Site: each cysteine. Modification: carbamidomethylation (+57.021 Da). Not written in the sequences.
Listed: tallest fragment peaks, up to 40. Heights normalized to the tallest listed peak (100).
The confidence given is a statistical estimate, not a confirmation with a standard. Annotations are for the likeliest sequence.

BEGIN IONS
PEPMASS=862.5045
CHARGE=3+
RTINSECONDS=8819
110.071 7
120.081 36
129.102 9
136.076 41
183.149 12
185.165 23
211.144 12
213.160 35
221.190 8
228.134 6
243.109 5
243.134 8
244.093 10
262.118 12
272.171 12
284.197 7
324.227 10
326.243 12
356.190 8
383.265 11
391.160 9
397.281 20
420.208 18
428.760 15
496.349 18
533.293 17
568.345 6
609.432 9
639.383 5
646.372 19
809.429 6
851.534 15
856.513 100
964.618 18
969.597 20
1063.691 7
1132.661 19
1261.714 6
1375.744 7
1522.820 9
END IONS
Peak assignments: y(4) 420.21, y(5) +L 533.29, y(6) +L 646.37, y(8) +PI 856.51, y(8)^2 428.76, y(9) +L 969.60, y(10) +Y 1132.66, y(11) +E 1261.71, y(12) +N 1375.74, y(13) +F 1522.82, b(2) +VL 213.16, b(3) +I 326.24, b(4) +A 397.28, b(5) +V 496.35, b(6) +L 609.43, b(8) +QN 851.53, b(9) +I 964.62, b(10) +V 1063.69, y(1)-H2O 129.10, a(2) 185.17, int. LP-CO 183.15, int. LP 211.14, int. NI 228.13, int. QN 243.11, int. NE 244.09, int. FN 262.12, int. IAV 284.20, int. LPI 324.23, int. LQN 356.19, int. FNE 391.16, immonium F 120.08, immonium Y 136.08
Best hit: VLIAVLQNIVFNEYLPILLGSEK
How sure: 0.99
Molecular formula: C123H201N27O33
Monoisotopic mass: 2584.4880 Da
Explained intensity: 90%
Cleavages seen: 16 of 22
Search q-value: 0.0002
Stretches of unproven order: V1-L2, Q7-N8, P16-I17, G20-K23

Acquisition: The material is from Aedes aegypti aegypti. Experimental condition: material: eggshell from mature ovarian follicles; extract: 6 M guanidine hydrochloride extraction, gel band; time: 4 days after blood meal. enzyme=trypsin. The instrument used was Q Exactive Plus.